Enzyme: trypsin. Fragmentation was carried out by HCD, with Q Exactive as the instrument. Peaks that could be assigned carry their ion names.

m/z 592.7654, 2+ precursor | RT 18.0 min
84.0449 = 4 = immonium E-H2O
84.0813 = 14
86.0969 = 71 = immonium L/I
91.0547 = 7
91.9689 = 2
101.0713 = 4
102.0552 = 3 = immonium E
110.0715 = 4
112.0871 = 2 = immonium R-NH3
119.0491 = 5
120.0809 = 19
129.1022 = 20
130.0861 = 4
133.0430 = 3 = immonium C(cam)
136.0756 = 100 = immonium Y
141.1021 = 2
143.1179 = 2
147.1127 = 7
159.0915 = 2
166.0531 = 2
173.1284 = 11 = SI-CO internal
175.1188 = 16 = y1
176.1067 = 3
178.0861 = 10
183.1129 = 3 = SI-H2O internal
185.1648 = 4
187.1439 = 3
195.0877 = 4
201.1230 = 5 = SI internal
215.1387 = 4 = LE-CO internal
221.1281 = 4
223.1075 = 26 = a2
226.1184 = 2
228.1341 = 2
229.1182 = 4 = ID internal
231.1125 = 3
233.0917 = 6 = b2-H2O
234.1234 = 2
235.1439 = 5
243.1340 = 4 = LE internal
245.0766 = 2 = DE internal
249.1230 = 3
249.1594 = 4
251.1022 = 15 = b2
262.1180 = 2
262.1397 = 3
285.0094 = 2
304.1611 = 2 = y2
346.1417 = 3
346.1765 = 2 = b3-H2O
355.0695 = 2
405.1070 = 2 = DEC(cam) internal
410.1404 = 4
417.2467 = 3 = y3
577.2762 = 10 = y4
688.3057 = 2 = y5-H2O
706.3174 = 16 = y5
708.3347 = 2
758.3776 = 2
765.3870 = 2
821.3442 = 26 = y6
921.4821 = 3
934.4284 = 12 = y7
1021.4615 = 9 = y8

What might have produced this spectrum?
YSIDEC(cam)LER [99%]

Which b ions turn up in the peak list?
b2.